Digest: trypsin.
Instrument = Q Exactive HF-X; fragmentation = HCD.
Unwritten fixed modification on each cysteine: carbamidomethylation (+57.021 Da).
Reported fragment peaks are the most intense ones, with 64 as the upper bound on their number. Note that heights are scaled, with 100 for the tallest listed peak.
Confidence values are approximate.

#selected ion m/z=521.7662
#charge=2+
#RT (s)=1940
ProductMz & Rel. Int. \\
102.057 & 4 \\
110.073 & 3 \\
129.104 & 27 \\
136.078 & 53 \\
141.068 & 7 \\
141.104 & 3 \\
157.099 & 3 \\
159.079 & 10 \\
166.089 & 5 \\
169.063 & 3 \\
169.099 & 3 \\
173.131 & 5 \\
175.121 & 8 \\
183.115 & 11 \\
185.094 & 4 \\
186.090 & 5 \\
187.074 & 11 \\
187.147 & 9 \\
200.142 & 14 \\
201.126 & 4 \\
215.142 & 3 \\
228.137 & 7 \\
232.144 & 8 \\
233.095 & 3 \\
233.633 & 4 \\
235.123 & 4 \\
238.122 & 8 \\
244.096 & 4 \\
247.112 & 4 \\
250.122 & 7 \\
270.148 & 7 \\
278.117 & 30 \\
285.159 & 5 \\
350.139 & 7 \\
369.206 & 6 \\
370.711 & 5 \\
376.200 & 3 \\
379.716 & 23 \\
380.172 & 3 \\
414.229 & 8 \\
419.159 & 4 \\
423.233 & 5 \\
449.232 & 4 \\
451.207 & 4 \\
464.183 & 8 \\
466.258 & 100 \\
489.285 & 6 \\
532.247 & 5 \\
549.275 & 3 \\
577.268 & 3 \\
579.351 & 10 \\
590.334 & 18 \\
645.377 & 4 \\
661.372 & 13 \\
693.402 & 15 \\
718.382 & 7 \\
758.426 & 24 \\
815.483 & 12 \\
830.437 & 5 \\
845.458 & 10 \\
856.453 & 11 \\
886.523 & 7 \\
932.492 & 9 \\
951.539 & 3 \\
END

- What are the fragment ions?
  [(175.121, "y1 +R"), (232.144, "y2 +G"), (369.206, "y3 +H"), (466.258, "y4 +P"), (233.633, "y4++"), (856.453, "y7 +YNI"), (187.074, "b2 +GE"), (350.139, "b3 +Y"), (464.183, "b4 +N"), (577.268, "b5 +I"), (449.232, "y4-NH3"), (169.063, "b2-H2O"), (159.079, "a2"), (549.275, "a5"), (102.057, "immonium E"), (110.073, "immonium H"), (136.078, "immonium Y")]

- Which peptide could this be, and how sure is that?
  #1 GEYNIPHGR (confidence 0.99)

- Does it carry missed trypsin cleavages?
  There are none.

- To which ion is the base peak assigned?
  mz=466.258; ion=y4; description=the last 4 residues (PHGR), charge 1+

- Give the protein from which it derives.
  Aldehyde-alcohol dehydrogenase (CKN69_12380, A0A2R8A1J6, Carnobacterium divergens), residues 736 to 744 (other genes whose proteins hold it: 2).